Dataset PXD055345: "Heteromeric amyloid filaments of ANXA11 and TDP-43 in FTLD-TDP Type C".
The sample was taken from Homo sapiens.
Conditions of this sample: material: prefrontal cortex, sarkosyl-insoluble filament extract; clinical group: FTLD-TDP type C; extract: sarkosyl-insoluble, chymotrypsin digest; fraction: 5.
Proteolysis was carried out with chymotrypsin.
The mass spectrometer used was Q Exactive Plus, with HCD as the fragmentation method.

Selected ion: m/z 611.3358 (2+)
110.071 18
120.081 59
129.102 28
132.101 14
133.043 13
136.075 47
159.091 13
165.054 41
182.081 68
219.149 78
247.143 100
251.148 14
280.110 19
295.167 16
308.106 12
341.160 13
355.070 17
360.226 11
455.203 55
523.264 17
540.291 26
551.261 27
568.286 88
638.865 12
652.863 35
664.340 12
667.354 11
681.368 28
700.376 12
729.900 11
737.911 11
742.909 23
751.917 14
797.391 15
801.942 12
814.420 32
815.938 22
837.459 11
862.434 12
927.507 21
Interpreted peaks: 120.081 = Imm-F, 136.075 = Imm-Y, 159.091 = Imm-W, 182.081 = y1, 219.149 = a2, 247.143 = b2, 295.167 = y2, 341.160 = internal PGW, 360.226 = b3, 455.203 = internal PGWN, 568.286 = internal PGWNL, 681.368 = internal PGWNLI, 700.376 = b6, 797.391 = b7-NH3, 814.420 = b7, 862.434 = y7, 927.507 = b8
Best candidate: VFLPGWNLIY
Probability correct: 99%
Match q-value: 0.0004
Source protein: ATP-dependent RNA helicase A (DHX9, Q08211)
Protein's organism: Homo sapiens
Neutral mass: 1220.657 Da
Residues whose order the peaks leave open: V1-F2, P4-W6